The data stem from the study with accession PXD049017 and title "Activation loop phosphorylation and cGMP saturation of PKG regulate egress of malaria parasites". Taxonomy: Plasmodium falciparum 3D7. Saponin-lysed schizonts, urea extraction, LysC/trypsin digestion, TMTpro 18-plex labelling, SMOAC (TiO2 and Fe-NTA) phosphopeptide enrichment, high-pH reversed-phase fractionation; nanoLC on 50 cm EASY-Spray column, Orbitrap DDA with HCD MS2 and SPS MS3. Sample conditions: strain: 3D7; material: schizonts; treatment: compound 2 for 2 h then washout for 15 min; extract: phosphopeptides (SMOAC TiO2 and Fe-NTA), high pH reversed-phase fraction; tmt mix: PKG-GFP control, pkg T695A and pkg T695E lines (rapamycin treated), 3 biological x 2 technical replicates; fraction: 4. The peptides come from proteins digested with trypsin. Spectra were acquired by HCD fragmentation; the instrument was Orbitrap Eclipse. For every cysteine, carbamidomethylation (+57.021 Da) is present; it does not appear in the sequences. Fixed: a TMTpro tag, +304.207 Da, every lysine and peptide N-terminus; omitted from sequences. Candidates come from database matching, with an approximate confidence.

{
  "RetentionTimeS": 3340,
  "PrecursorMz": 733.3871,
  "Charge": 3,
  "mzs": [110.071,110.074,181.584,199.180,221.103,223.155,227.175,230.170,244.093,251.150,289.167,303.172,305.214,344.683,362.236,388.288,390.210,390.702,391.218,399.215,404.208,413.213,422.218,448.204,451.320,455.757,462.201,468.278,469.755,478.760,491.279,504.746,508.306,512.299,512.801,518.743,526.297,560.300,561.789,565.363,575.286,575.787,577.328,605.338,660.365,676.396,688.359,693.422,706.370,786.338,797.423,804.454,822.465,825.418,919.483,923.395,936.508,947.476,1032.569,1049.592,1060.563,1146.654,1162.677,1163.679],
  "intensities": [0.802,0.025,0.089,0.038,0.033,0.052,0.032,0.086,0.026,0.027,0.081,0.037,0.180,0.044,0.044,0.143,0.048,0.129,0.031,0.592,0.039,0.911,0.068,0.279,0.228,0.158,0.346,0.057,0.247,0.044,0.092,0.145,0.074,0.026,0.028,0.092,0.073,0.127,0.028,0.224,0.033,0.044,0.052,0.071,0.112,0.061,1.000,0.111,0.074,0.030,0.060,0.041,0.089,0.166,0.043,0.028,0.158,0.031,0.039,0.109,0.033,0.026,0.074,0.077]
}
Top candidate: GES(+79.97)QHIILNEQNK - firm
PTMs: phosphorylation on S3
Molecular formula: C79[13C]14H155N22[15N]4O32P
Calculated mass: 2197.1389 Da
Precursor error: +0.2 ppm
Bond coverage: 11 of 12
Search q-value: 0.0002
Protein: Nuclear polyadenylated RNA-binding protein NAB2, putative (PF3D7_0623100, C6KT67)
Location: 715-727
Stretches of unproven order: S3-Q4
Ion assignments: {"y1": 451.32, "y2": 565.36, "y3": 693.42, "y4": 822.47, "y5": 936.51, "y6": 1049.59, "y7": 1162.68, "b1": 362.24, "b2": 491.28, "b4": 786.34, "b5": 923.40, "b5(2+)": 462.20, "b6(2+)": 518.74, "b7(2+)": 575.29, "y3-17": 676.40, "y4-18": 804.45, "y5-17": 919.48, "y6-17": 1032.57, "b3-98": 560.30, "b4-98": 688.36, "b5-98": 825.42, "b5-98(2+)": 413.21, "b6-98(2+)": 469.76, "b7-98(2+)": 526.30, "int. II-28": 199.18, "int. HI-28": 223.16, "int. II": 227.18, "int. NE": 244.09, "int. HI": 251.15, "immonium H": 110.07, "cleaved tag": 305.21, "b7(2+) iso1": 575.79, "y7 iso1": 1163.68}